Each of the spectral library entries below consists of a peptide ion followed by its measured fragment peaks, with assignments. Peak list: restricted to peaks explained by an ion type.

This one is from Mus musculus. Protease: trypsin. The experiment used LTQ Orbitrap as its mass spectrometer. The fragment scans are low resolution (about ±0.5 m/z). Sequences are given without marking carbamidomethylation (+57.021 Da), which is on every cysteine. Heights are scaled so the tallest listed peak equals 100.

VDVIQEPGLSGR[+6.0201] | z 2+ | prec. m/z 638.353
[1061.52,3] = y10;
[962.58,21] = y9;
[849.44,73] = y8;
[722.33,2] = y7 M+1;
[721.43,66] = y7;
[684.37,31] = b6;
[666.44,5] = b6-18;
[629.54,51] = parent-18^2+;
[592.48,100] = y6;
[556.31,5] = b5 M+1;
[555.27,16] = b5;
[531.32,13] = y10^2+;
[495.41,8] = y5;
[427.30,10] = b4;
[399.23,7] = a4;
[314.17,11] = b3;
[238.18,2] = y2;
[215.15,2] = b2
Confidence: near certain

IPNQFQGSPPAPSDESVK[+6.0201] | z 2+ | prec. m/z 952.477
[1565.77,3] = b15;
[1452.76,2] = y14 M+1;
[1451.69,9] = y14;
[1437.60,2] = b14 M+1;
[1436.66,5] = b14;
[1288.59,3] = y13-17 M+1;
[1287.58,10] = y13-17;
[1286.56,3] = y13-18;
[1177.50,7] = y12 M+1;
[1176.52,20] = y12;
[1158.67,2] = y12-18;
[1138.48,6] = b11 M+1;
[1137.52,18] = b11;
[1120.69,9] = y11 M+1;
[1119.62,15] = y11;
[1033.59,21] = y10 M+1;
[1032.62,100] = y10;
[1014.51,15] = y10-18;
[943.66,13] = parent-18^2+;
[872.34,14] = b8;
[854.35,29] = b8-18;
[838.49,12] = y8;
[785.49,2] = b7;
[767.39,48] = y7;
[749.41,5] = y7-18;
[728.42,8] = b6;
[711.34,3] = b6-17;
[600.30,2] = b5;
[565.43,3] = y5-18;
[450.30,2] = y4-18
Confidence: near certain